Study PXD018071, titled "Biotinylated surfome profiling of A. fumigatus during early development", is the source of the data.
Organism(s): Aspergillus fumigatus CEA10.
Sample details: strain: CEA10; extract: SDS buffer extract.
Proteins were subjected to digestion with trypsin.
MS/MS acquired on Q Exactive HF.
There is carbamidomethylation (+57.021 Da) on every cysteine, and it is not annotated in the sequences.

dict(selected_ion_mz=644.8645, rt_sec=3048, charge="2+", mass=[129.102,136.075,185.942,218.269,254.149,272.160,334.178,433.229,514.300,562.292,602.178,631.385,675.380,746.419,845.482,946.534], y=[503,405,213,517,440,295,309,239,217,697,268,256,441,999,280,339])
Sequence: ASLATVALGTSAAR
Match confidence: 90%
Molecular formula: C54H97N17O19; Calculated mass: 1287.7147 Da; Precursor mass error: -0.2 ppm; Bonds covered: 6 of 13; Observed mass: 1287.714 Da; Order not shown by the fragments: A1-L3, G9-R14
Ions assigned: y6+ = 562.292, y7+ = 675.380, y8+ = 746.419, y9+ = 845.482, y10+ = 946.534, b3+ = 272.160, b3-H2O+ = 254.149